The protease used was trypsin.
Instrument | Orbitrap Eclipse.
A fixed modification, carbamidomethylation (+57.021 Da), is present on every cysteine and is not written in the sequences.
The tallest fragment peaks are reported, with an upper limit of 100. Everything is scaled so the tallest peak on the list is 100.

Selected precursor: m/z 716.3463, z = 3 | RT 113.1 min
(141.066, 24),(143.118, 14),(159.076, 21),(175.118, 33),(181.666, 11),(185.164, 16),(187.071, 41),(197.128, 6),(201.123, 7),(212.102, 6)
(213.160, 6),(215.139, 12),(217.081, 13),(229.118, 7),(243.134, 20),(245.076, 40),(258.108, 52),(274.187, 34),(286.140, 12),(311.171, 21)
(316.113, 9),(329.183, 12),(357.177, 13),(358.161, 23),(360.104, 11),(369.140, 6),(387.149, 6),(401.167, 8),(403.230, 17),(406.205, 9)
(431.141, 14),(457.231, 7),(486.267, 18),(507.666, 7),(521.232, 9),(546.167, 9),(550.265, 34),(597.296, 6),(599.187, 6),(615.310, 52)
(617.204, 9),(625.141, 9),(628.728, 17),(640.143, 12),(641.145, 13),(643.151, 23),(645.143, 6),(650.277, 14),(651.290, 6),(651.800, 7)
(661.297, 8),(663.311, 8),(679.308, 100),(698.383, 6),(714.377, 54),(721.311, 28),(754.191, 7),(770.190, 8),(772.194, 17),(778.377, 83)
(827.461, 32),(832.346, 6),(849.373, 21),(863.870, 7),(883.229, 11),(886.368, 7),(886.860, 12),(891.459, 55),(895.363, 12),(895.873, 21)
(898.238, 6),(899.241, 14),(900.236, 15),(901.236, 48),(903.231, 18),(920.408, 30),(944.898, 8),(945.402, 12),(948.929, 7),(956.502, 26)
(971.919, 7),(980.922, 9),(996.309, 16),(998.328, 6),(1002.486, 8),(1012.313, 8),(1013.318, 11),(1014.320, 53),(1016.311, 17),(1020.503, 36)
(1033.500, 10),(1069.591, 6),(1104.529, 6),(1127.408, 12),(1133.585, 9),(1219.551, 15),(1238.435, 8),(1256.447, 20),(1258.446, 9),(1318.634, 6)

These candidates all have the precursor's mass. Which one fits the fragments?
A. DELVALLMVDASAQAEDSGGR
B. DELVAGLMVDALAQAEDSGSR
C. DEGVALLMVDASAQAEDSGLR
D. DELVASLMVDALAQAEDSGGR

Answer: B
b and y ions matched to peaks: 4 for A, 15 for B, 8 for C and 5 for D.

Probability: 0.99
Ions assigned:
mz,ion
175.118,y1
217.081,a2
245.076,b2
358.161,b3
406.205,y4
457.231,b4
521.232,y5
597.296,y18 3+
650.277,y6
698.383,b7
721.311,y7
832.346,y8-NH3
849.373,y8
920.408,y9
1033.500,y10
1104.529,y11
1219.551,y12
1318.634,y13